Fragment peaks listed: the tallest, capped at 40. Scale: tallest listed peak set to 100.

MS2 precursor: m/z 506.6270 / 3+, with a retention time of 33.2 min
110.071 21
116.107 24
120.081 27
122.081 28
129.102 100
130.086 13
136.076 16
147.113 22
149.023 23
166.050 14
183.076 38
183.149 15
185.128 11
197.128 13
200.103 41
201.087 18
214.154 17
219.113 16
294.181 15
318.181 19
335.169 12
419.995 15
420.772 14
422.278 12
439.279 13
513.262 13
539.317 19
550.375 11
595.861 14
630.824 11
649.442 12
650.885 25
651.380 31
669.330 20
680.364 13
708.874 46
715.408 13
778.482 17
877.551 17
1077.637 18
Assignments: 147.113 (y(1) +K) | 294.181 (y(2) +F) | 422.278 (y(3) +K) | 550.375 (y(4) +K) | 649.442 (y(5) +V) | 778.482 (y(6) +E) | 877.551 (y(7) +V) | 439.279 (y(7)(2+)) | 1077.637 (y(9) +AE) | 539.317 (y(9)(2+)) | 595.861 (y(10)(2+) +L) | 200.103 (b(2) +AQ) | 129.102 (y(1)-H2O) | 130.086 (y(1)-NH3) | 650.885 (y(11)-H2O(2+)) | 651.380 (y(11)-NH3(2+)) | 715.408 (y(12)-NH3(2+)) | 183.076 (b(2)-NH3) | 185.128 (int(LA)) | 201.087 (int(AE)) | 120.081 (immonium F)
Best hit: AQQLAEVEVKKFK
Certainty: firm, 99%
Alternatives: nothing close
PTMs: none
Mass error: -1.4 ppm
Explained intensity: 58%
Bond coverage: 10 of 12
Protein's organism: Homo sapiens
Neutral mass: 1516.859 Da
Order taken from the database: A1-Q2, A5-E6

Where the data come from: Origin (species): Homo sapiens. Sample details: material: EBV-transformed B cell line, HLA-DQ peptidome. Protease digestion: not performed. Spectra were recorded on Q Exactive using HCD fragmentation.